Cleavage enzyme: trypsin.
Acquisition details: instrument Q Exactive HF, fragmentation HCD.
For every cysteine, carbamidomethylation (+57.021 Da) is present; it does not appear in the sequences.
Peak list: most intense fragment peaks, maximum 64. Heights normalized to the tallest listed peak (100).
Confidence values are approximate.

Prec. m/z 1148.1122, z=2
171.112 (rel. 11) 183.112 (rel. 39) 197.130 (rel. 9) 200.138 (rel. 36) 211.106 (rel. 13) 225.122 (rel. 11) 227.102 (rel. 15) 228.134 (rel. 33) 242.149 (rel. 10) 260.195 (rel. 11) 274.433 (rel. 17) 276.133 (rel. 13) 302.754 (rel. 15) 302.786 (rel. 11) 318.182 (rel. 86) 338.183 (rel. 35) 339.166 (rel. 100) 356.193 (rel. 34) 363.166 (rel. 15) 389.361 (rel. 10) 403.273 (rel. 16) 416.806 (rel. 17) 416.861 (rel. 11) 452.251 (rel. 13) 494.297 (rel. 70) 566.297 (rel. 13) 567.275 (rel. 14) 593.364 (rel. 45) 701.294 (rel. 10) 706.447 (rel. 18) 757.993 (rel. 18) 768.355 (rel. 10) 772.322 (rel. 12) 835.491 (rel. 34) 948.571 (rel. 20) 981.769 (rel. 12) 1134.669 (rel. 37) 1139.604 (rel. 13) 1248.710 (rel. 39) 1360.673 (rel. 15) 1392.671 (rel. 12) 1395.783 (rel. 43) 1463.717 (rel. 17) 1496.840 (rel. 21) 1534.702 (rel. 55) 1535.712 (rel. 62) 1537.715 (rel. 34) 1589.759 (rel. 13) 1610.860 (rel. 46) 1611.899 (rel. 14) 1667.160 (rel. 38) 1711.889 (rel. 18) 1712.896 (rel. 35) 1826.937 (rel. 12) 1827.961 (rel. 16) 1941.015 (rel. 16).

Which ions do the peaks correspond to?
[(200.138, "a2"), (211.106, "b2-NH3"), (228.134, "b2"), (242.149, "int. QL"), (260.195, "y2"), (338.183, "b3-H2O"), (339.166, "b3-NH3"), (356.193, "b3"), (363.166, "int. NTF"), (452.251, "b4-NH3"), (494.297, "y4"), (566.297, "b5-H2O"), (567.275, "b5-NH3"), (593.364, "y5"), (706.447, "y6"), (835.491, "y7"), (948.571, "y8"), (1134.669, "y10"), (1139.604, "precursor-NH3²⁺"), (1248.710, "y11"), (1395.783, "y12"), (1496.840, "y13"), (1589.759, "b14"), (1610.860, "y14"), (1826.937, "y16")]

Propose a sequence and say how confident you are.
QVQLDTNTFNSVIEIVSFLK - 99%

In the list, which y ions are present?
y2, y4, y5, y6, y7, y8, y10, y11, y12, y13, y14 and y16.

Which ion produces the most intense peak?
m/z 339.166 = b3-NH3; the first 3 residues (QVQ), charge 1+ after loss of ammonia.